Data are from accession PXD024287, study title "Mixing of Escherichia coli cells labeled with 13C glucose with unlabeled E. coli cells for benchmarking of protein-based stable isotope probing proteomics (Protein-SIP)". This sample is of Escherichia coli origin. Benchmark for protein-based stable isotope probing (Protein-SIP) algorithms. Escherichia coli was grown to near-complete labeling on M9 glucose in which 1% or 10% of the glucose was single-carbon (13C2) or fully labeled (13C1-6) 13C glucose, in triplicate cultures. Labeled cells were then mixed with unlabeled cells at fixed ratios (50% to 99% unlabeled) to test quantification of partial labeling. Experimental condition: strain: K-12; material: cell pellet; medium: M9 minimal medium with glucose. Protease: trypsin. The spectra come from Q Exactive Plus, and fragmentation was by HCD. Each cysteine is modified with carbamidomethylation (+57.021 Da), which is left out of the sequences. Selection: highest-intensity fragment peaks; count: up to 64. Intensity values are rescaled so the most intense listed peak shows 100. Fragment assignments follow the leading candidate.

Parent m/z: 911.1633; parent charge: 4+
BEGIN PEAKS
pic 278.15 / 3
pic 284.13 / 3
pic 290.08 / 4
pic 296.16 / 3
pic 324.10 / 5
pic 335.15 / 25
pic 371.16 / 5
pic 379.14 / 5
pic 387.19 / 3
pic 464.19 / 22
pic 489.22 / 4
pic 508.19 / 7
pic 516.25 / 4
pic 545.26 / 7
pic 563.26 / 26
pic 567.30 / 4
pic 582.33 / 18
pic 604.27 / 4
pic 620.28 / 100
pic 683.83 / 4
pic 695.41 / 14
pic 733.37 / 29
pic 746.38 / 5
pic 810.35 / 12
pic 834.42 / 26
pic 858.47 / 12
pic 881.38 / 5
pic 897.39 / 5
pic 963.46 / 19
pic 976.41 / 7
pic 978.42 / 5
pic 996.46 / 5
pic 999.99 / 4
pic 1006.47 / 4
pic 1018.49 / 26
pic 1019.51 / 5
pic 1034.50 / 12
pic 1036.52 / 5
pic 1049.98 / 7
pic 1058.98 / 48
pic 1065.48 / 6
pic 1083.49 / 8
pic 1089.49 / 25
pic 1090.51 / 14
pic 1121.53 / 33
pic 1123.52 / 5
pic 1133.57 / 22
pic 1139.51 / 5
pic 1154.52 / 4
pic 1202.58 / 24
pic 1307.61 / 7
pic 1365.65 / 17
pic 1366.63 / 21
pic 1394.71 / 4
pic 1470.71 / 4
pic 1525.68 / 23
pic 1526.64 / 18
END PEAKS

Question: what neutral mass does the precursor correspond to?
3640.624 Da, i.e. (m/z − 1.00728) × 4.

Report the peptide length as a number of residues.
Residues: 32.

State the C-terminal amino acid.
R, that is, arginine.

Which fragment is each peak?
335.15,y2
464.19,y3
563.26,y4
620.28,y5
733.37,y6
834.42,y7
963.46,y8
1034.50,y9
1121.53,y10
1307.61,y12
1470.71,y13
1058.98,y19^2
379.14,b3
508.19,b4
976.41,b9
1089.49,b10
545.26,b10^2
1202.58,b11
1365.65,b12
1525.68,b13
1049.98,y19-H2O^2
278.15,internal PPT-H2O
284.13,internal EPG
290.08,internal CE
296.16,internal PPT
324.10,internal YC
387.19,internal VSAE
582.33,internal PGKDAI

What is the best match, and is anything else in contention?
AFCEPGKDAILYCPPTYGMYSVSAETIGVECR
Confidence: very high

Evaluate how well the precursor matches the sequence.
The m/z should be 911.1659 in theory, so the error is -2.9 ppm.

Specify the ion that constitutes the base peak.
m/z 620.28 is assigned as y5, that is, the last 5 residues (GVECR), charge 1+.